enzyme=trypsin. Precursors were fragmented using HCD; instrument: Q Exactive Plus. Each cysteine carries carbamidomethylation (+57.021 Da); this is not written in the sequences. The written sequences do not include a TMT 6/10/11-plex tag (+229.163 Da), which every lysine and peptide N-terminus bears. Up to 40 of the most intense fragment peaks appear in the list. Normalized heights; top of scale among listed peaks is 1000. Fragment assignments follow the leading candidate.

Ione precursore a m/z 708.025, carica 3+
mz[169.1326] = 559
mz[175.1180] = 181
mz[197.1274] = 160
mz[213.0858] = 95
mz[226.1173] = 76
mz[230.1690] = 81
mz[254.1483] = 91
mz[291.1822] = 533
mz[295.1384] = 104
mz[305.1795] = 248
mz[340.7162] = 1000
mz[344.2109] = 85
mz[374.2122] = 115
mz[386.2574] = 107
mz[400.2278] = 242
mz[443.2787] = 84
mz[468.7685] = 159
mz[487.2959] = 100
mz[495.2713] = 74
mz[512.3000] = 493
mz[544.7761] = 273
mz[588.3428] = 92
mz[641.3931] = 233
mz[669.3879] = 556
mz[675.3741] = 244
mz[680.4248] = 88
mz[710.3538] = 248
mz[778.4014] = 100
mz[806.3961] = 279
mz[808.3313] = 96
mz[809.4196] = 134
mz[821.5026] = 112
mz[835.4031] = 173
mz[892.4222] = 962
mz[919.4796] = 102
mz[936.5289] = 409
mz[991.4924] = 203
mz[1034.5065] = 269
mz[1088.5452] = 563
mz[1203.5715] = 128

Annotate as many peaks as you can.
169.1326 [internal PV-CO] | 175.1180 [y(1)] | 197.1274 [internal PV] | 213.0858 [internal DP] | 230.1690 [tag ion] | 254.1483 [internal PVG] | 344.2109 [b(1)] | 374.2122 [y(3)] | 443.2787 [b(2)] | 487.2959 [y(4)] | 512.3000 [b(3)-H3PO4] | 544.7761 [y(10)²⁺] | 588.3428 [y(5)] | 675.3741 [y(6)] | 778.4014 [a(5)] | 806.3961 [b(5)] | 821.5026 [b(6)-H3PO4] | 835.4031 [y(7)] | 892.4222 [y(8)] | 919.4796 [b(6)] | 936.5289 [b(7)-H3PO4] | 991.4924 [y(9)] | 1034.5065 [b(7)] | 1088.5452 [y(10)] | 1203.5715 [y(11)]

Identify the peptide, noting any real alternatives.
NVS[+79.9663]PVLDPVGCSTLAQR [99%]

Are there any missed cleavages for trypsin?
The peptide contains none.

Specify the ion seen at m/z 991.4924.
m/z: 991.4924 | Ion: y(9) | Description: the last 9 residues (VGCSTLAQR), charge 1+

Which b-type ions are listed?
b1, b2, b5, b6 and b7.

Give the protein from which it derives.
Ribosomal protein S6 kinase (rps6ka3a, A0A0R4ID09), residues 706 to 722.